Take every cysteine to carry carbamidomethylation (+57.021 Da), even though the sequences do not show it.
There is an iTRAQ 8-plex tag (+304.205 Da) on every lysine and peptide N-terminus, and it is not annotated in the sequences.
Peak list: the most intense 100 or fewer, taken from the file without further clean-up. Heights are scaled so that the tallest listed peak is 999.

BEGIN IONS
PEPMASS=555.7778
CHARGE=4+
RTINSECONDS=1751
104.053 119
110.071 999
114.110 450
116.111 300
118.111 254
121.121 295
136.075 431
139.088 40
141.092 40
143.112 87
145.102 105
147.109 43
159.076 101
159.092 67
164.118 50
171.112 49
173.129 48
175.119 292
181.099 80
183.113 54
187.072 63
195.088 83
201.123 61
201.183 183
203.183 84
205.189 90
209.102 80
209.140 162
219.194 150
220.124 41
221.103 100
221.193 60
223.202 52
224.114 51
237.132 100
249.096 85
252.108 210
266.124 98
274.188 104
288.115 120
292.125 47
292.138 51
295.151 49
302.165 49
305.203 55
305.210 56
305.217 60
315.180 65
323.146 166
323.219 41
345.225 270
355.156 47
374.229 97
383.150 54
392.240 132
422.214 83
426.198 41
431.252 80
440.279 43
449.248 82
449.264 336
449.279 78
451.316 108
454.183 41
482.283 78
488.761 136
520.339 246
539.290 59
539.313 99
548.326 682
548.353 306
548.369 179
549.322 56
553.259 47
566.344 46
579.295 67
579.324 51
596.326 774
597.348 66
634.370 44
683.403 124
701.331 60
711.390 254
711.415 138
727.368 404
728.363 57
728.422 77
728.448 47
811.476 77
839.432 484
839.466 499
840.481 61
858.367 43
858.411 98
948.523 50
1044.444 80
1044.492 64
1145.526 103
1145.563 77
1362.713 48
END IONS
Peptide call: SGVYQHVTGEMMGGHAVR, probability 99%
PTMs: only the fixed ones | Molecular formula: C87[13C]7H150N29[15N]O28S2 | Calculated mass: 2219.0882 Da | Mass error: -2.8 ppm | Intensity explained: 64% | Cleavages seen: 16 of 17 | Species: Felis catus | Precursor neutral mass: 2219.082 Da
Marked peaks: 175.119 [y1 +R], 274.188 [y2 +V], 345.225 [y3 +A], 482.283 [y4 +H], 539.313 [y5 +G], 596.326 [y6 +G], 727.368 [y7 +M], 858.411 [y8 +M], 1044.492 [y10 +GE], 1145.526 [y11 +T], 392.240 [b1 +S], 449.264 [b2 +G], 548.326 [b3 +V], 711.390 [b4 +Y], 839.466 [b5 +Q], 488.761 [b6^2 +H], 1362.713 [b10], 579.295 [y6-NH3], 431.252 [b2-H2O], 520.339 [a3], 683.403 [a4], 159.076 [internal-TG], 171.112 [internal-AV], 173.129 [internal-VT-CO], 183.113 [internal-VT-H2O], 187.072 [internal-GE], 195.088 [internal-GH], 201.123 [internal-VT], 209.102 [internal-HA], 252.108 [internal-GGH], 266.124 [internal-QH], 323.146 [internal-GGHA], 383.150 [internal-MGGH], 104.053 [imm. M], 110.071 [imm. H], 136.075 [imm. Y], 305.210 [whole tag], 114.110 [reporter], 116.111 [reporter], 118.111 [reporter], 121.121 [reporter]

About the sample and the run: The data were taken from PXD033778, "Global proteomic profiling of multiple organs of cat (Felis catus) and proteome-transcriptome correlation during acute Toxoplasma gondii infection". The sample is from Felis catus. Sample conditions: time: 7 days post-infection. The protease here was trypsin. Mass spectrometer: TripleTOF 5600.